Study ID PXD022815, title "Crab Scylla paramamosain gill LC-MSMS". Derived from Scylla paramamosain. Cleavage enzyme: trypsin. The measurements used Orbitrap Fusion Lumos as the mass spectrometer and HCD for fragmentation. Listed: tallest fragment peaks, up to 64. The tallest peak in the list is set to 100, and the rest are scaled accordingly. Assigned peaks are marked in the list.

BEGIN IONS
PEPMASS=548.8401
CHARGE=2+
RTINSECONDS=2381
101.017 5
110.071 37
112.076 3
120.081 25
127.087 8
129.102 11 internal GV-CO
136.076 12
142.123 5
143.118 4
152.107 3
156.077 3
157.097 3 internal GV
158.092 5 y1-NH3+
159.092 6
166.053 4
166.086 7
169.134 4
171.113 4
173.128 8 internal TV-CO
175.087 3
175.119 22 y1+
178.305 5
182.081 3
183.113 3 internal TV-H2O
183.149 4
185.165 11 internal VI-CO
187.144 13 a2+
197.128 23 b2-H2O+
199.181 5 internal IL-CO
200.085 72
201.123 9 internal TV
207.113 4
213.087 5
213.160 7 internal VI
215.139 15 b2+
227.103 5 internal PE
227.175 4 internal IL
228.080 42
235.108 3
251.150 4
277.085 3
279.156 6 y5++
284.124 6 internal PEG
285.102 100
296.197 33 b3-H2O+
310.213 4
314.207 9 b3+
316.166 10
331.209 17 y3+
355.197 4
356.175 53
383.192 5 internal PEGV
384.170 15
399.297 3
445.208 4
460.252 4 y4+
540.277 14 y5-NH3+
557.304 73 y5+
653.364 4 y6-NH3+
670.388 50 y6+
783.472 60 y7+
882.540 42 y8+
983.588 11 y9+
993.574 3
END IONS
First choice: LTVILPEGVR
Match confidence: 99%
Modified residues: none; Elemental formula: C50H89N13O14; Monoisotopic mass: 1095.6652 Da; Error: +0.4 ppm